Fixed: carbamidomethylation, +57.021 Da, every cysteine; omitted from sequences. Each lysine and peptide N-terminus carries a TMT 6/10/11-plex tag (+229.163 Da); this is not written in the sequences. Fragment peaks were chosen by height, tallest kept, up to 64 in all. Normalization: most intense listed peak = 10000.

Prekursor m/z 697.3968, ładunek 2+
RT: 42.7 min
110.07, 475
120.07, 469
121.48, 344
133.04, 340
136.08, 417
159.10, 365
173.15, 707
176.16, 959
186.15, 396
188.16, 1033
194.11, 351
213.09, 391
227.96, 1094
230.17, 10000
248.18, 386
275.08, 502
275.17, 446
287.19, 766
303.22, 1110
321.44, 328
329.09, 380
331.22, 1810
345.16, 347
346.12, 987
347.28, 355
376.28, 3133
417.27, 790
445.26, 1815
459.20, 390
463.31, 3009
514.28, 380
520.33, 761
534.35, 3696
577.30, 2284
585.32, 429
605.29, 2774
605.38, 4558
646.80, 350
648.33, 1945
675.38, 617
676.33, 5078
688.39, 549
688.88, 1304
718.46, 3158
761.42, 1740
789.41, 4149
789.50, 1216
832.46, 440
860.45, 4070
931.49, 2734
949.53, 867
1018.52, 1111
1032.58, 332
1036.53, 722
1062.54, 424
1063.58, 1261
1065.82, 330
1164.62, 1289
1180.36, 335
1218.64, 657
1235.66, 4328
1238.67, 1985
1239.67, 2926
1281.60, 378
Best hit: TNCALAASK (99%)
Elemental formula: C53[13C]8H106N14[15N]2O18S
Monoisotopic mass: 1392.7801 Da
Share of listed intensity explained: 72%
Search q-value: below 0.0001
Observed mass: 1392.779 Da
Order not fixed by the main ion series: none
Explained peaks:
ion	m/z
tag ion	230.17
b4+	676.33
y4+	605.38
b5+	789.41
b6+	860.45
y3+	534.35
y5+	718.46
y1+	376.28
y2+	463.31
b3+	605.29
b7+	931.49
a3+	577.30
a4+	648.33
b2+	445.26
b1+	331.22
a5+	761.42
precursor-NH3++	688.88
y8+	1063.58
y6+	789.50
b8+	1018.52
a1+	303.22
NCA internal	346.12
y7+	949.53
a2+	417.27
precursor-H2O++	688.39
NC internal	275.08
a6+	832.46
NCAL internal	459.20
CAL internal	345.16
imm. C(cam)	133.04

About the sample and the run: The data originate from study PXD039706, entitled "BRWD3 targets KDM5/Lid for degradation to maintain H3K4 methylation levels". The sample comes from Drosophila melanogaster. Conditions of this sample: material: embryos; time: 18-24 h after egg laying; extract: anti-HA immunoprecipitation; mixed conditions: BRWD3-HA IP and Oregon-R control IP, 3 replicates each. The digestion used trypsin. MS instrument: Orbitrap Fusion | fragmentation: HCD.